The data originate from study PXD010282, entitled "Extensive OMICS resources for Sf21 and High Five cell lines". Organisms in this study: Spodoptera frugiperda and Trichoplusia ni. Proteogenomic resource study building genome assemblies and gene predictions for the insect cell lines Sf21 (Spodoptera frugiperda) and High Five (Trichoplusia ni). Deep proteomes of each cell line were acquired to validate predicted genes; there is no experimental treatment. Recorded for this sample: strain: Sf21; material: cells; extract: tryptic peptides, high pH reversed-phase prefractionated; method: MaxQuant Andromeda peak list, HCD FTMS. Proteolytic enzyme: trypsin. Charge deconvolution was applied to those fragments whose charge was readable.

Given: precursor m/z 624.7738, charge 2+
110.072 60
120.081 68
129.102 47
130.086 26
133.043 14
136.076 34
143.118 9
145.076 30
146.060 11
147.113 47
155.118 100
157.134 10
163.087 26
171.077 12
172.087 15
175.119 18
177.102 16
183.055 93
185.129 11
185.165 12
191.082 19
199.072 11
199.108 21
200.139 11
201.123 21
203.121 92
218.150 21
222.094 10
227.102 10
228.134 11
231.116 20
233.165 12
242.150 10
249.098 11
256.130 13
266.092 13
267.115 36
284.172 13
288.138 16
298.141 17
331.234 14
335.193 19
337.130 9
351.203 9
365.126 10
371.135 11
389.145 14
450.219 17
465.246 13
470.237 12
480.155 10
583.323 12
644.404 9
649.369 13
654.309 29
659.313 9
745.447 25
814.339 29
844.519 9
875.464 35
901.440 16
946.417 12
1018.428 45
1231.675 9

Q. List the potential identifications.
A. {"VMGFC(+57.02)GFDSTK": "very strong"}

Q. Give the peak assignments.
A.
mz,ion
147.11,y1
335.19,y3
450.22,y4
654.31,y6
814.34,y7
1018.43,y9
231.12,b2
288.14,b3
129.10,y1-H2O
130.09,y1-NH3
203.12,a2
365.13,internal-GFC(+57.02)
480.16,internal-C(+57.02)GFD
120.08,F immonium
133.04,C(cam) immonium

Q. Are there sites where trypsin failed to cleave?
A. No, none.